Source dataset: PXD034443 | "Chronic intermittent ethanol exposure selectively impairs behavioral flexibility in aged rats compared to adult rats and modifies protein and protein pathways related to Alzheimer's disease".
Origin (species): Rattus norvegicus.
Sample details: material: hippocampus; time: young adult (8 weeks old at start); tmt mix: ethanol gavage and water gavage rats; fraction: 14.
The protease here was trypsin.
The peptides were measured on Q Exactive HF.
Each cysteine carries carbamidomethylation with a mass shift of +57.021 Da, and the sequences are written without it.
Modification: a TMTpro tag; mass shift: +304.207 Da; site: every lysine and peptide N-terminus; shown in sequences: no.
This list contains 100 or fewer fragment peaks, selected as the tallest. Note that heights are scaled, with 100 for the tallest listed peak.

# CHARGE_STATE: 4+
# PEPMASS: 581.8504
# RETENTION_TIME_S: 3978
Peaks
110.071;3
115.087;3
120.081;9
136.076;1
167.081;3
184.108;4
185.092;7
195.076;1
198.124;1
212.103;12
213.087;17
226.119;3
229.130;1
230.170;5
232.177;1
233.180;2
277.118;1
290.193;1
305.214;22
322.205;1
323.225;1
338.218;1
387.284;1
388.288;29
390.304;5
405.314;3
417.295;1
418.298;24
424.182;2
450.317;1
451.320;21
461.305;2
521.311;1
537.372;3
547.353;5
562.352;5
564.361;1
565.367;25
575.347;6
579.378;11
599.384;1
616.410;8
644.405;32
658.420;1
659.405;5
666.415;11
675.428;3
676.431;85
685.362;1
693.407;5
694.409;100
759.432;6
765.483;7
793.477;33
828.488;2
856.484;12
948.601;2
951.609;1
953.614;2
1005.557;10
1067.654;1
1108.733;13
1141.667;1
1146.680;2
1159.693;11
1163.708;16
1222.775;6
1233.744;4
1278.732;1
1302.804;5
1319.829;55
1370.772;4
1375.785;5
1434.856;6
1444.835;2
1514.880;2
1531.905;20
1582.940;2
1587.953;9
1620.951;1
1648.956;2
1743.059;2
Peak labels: 694.409 (b3) | 676.431 (y3) | 1319.829 (y6) | 793.477 (b4) | 644.405 (internal-PNK) | 565.367 (b2) | 418.298 (b1) | 305.214 (whole tag) | 451.320 (y1) | 1531.905 (y8) | 213.087 (internal-PD) | 1108.733 (y4) | 856.484 (internal-PDPNK) | 212.103 (internal-PN) | 666.415 (a3) | 579.378 (y2) | 1005.557 (b6) | 120.081 (Imm-F) | 185.092 (internal-PD-CO) | 765.483 (a4) | 1222.775 (y5) | 1434.856 (y7) | 759.432 (internal-DPNK) | 547.353 (b2-H2O) | 1302.804 (y6-NH3) | 390.304 (a1) | 562.352 (y2-NH3) | 659.405 (y3-NH3) | 184.108 (internal-PN-CO) | 226.119 (internal-PQ) | 537.372 (a2) | 1514.880 (y8-NH3) | 1648.956 (b9) | 424.182 (internal-PDPN) | 198.124 (internal-PQ-CO) | 277.118 (internal-FE) | 290.193 (y2++) | 658.420 (y3-H2O) | 1620.951 (a9)
Call: LFEVPDPNKPQK [0.99]
Modified residues: only the fixed ones | Chemical formula: C89[13C]21H177N19[15N]6O28 | Calculated monoisotopic mass: 2323.3722 Da | Mass error: +0.1 ppm | Explained intensity: 79% | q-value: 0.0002 | Source protein: IQ motif and SEC7 domain-containing protein 1 (Iqsec1, A0A0G2JUG7) | Organism: Rattus norvegicus | Order not shown by the fragments: none